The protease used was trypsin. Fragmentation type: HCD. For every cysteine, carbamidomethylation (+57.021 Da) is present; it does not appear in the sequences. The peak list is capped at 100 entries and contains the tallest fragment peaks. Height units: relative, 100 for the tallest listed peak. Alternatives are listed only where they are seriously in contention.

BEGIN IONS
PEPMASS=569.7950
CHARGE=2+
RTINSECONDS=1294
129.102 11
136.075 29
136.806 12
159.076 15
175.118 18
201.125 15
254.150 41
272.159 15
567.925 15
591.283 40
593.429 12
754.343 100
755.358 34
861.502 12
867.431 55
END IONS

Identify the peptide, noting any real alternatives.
{"ASILYSQSNR": "very strong, 99%"}

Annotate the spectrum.
imm. Y	136.075
b2	159.076
y1	175.118
b3-H2O	254.150
b3	272.159
y5	591.283
y6	754.343
y7	867.431

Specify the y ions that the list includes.
y1, y5, y6 and y7.

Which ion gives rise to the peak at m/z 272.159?
The peak at m/z 272.159 is b3: the first 3 residues (ASI), charge 1+.